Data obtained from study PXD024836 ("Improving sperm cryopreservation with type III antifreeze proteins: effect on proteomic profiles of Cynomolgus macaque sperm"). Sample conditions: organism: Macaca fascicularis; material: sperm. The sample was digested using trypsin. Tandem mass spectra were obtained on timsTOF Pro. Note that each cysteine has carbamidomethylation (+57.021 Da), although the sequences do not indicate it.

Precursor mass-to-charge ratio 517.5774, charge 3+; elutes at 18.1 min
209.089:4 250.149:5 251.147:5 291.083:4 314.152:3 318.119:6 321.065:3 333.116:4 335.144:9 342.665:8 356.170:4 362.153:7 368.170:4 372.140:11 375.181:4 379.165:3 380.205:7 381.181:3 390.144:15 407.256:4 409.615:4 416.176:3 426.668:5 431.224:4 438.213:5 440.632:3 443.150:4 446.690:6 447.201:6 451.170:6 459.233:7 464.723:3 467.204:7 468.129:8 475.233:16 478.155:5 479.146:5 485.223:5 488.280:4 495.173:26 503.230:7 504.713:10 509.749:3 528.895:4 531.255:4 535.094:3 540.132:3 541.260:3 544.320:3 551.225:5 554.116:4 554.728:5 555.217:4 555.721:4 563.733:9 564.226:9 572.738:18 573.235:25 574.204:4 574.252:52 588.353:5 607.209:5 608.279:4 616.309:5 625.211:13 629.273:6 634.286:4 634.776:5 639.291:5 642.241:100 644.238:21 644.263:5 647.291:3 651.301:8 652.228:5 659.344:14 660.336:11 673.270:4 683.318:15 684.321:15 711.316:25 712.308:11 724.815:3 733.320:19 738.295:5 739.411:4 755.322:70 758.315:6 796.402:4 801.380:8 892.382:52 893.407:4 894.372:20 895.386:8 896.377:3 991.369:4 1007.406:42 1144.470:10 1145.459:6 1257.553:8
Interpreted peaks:
335.144,y2 +CR
495.173,y3 +C
642.241,y4 +F
755.322,y5 +I
892.382,y6 +H
446.690,y6++
1007.406,y7 +D
1144.470,y8 +H
572.738,y8++
1257.553,y9 +I
629.273,y9++
407.256,b4
544.320,b5 +H
659.344,b6 +D
796.402,b7 +H
318.119,y2-NH3
478.155,y3-NH3
625.211,y4-NH3
738.295,y5-NH3
563.733,y8-H2O++
564.226,y8-NH3++
251.147,int. IH
321.065,int. CC
468.129,int. FCC
503.230,int. IHDH
573.235,y8++ M+1
Sequence: LT(-18.01)PIHDHIFCCR
Certainty: 0.85
Runners-up: another sequence or form, 0.15
Monoisotopic mass: 1549.7282 Da
Precursor error: -11.5 ppm
Bond coverage: 8 of 11
Measured neutral mass: 1549.710 Da
Order taken from the database: L1-P3, C11-R12